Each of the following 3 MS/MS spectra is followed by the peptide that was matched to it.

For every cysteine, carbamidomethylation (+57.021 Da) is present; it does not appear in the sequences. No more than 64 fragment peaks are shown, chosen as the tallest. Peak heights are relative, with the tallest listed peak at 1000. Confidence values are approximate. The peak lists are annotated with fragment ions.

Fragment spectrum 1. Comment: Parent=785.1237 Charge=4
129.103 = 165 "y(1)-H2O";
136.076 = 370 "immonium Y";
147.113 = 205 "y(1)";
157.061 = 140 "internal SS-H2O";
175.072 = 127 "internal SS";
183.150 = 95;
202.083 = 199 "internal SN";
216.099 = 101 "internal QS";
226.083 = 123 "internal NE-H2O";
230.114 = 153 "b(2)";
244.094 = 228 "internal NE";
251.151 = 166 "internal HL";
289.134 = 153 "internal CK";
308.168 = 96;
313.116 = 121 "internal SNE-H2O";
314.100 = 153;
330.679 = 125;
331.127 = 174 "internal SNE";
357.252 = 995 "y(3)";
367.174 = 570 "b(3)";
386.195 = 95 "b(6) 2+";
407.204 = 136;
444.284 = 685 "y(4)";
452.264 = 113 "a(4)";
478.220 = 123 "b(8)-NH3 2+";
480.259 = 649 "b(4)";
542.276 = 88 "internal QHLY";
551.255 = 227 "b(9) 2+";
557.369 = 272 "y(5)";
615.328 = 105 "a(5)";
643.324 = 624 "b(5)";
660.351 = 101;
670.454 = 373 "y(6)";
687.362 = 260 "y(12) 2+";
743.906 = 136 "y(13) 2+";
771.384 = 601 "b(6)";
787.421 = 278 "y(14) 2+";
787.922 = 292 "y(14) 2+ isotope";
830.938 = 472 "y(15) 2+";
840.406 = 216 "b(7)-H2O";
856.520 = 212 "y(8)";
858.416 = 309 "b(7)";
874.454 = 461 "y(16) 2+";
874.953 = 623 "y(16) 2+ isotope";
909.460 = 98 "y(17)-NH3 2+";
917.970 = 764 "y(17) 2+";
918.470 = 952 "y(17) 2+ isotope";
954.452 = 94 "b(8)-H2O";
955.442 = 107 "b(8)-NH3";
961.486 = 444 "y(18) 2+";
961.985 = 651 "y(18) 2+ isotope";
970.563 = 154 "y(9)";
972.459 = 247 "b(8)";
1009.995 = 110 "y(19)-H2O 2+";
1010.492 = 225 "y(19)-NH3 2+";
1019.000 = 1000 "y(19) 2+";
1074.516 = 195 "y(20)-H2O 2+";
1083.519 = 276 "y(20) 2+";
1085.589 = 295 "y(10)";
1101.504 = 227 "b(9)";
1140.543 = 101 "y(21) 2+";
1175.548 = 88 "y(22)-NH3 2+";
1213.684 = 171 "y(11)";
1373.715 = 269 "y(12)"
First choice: TQHLYQSNEN(+0.98)SSSSSICKDNADLLSPLK
Assignment confidence: highly likely, 95%
Precursor error: +1.2 ppm

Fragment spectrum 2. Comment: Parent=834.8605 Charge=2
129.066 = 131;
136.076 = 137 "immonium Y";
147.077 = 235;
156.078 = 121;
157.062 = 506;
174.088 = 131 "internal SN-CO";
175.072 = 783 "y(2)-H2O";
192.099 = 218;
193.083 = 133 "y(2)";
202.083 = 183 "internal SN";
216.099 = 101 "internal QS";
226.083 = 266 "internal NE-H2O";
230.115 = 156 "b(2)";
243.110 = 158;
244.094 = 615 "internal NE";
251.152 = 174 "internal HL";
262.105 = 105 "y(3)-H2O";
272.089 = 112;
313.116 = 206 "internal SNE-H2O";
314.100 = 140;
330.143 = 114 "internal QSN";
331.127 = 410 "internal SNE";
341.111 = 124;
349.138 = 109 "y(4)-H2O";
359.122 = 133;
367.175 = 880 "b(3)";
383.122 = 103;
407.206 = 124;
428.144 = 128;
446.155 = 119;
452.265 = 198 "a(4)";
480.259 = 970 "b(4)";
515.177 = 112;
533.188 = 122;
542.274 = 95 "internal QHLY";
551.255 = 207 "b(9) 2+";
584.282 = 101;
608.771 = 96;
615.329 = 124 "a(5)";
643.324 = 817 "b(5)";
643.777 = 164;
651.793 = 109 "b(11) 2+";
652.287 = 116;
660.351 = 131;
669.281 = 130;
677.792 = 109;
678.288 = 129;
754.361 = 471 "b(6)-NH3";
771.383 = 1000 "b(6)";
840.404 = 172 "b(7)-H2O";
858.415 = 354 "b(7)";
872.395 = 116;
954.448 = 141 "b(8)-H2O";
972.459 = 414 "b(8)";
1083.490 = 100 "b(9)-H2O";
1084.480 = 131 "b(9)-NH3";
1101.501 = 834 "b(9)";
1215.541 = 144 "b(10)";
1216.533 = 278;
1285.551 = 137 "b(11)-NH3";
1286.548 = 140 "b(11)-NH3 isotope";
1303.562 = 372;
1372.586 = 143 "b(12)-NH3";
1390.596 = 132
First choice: TQHLYQSNENSSSSS
Assignment confidence: almost certain, 99%
Precursor error: +2.5 ppm

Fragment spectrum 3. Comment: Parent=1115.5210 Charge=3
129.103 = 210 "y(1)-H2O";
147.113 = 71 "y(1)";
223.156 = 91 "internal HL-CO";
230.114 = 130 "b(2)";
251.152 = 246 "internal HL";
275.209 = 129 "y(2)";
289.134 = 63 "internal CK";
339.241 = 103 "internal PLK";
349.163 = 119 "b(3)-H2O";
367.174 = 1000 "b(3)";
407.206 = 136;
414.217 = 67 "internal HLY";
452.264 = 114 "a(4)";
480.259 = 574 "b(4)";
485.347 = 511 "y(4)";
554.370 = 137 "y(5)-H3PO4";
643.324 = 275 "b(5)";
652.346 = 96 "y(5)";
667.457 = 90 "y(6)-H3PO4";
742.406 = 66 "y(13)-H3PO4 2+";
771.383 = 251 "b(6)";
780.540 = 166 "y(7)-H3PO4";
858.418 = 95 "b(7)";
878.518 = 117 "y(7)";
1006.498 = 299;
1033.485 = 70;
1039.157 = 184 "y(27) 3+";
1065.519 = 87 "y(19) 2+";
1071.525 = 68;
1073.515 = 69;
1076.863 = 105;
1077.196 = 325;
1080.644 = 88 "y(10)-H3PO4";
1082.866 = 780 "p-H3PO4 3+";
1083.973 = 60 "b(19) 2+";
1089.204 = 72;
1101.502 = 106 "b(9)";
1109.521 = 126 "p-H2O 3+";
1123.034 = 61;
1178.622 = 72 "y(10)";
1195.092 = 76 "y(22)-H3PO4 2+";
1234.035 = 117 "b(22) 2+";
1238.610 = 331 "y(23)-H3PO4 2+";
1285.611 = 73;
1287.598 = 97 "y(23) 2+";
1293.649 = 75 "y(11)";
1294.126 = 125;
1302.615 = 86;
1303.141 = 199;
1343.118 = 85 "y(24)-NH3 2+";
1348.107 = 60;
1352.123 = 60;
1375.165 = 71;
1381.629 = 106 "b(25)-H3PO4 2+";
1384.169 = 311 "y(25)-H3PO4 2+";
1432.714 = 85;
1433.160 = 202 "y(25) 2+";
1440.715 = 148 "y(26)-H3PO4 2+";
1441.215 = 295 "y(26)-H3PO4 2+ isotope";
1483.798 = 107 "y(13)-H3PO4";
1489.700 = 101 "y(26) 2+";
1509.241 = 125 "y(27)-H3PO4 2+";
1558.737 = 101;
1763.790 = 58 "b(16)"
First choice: TQHLYQSNENSSSSSICKDNADLLS(+79.97)PLKK
Assignment confidence: almost certain, 99%
Precursor error: +0.6 ppm

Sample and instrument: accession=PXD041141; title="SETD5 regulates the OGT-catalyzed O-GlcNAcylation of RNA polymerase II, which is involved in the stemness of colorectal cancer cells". Organism: Homo sapiens. The study asks how SETD5 drives stemness of colorectal cancer cells and whether it mediates OGT-catalyzed O-GlcNAcylation of RNA polymerase II. For mass spectrometry, Flag-tagged SETD5 was expressed in HEK293T cells together with OGT under OGA inhibitor (Thiamet-G) treatment, immunoprecipitated, and gel-digested to map its O-GlcNAcylation sites. Anti-FLAG immunoprecipitation of SETD5, SDS-PAGE band excision, in-gel tryptic digestion; nanoLC C18 on an Orbitrap Fusion Lumos with HCD and oxonium-ion-triggered EThcD, data-dependent acquisition. The sample: strain: HEK293T; material: cells, anti-FLAG immunoprecipitate (SETD5 gel band); genotype: Flag-SETD5 and OGT overexpression; treatment: Thiamet-G (OGA inhibitor); extract: anti-FLAG immunoprecipitation, in-gel tryptic digest. Digestion of the proteins employed trypsin. Acquisition details: instrument Orbitrap Fusion Lumos, fragmentation HCD.